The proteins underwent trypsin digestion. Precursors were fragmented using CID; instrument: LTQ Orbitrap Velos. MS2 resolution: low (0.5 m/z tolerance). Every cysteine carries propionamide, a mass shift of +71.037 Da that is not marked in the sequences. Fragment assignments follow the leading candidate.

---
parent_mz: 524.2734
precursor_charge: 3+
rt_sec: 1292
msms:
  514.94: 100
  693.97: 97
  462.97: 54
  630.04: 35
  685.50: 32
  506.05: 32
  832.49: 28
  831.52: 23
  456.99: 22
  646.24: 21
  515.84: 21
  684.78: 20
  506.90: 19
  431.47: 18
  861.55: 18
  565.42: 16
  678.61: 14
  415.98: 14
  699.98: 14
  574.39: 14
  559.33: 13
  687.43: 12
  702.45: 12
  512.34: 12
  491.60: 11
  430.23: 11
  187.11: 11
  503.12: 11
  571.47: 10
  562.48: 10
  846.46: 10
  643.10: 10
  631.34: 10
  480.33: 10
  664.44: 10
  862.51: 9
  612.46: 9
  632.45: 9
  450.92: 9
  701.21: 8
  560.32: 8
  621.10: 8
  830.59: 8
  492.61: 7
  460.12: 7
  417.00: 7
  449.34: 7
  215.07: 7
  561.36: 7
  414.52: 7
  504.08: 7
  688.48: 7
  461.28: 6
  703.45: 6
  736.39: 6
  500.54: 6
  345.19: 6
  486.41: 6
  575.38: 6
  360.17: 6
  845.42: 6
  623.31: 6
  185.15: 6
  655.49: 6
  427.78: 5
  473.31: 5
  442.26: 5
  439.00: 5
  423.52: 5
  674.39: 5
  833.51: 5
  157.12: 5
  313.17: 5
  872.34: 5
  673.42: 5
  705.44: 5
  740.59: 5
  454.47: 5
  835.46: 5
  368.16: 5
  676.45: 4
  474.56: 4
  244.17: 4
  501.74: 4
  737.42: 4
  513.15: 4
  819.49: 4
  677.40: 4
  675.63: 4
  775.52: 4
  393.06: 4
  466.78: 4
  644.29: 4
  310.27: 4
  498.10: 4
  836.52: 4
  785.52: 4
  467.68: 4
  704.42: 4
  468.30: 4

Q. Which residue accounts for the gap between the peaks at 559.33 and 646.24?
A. Taking the difference yields 86.91, in agreement with serine (S), residue mass 87.03.

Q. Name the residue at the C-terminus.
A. Lysine (K)

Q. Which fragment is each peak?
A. y2 (244.17), y3^2 (187.11), y4 (430.23), y5 (559.33), y6 (646.24), y8 (831.52), y9^2 (480.33), y11^2 (565.42), y12^2 (630.04), y13^2 (693.97), b2 (185.15), b3 (313.17), b4 (442.26), b6 (612.46), b7 (740.59), b11^2 (571.47), b13^2 (664.44), b11-18^2 (562.48), y13^3 or b9^2 (462.97)

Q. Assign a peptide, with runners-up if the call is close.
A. AIQEGIKNASEGEPK
ID confidence: confident, 99%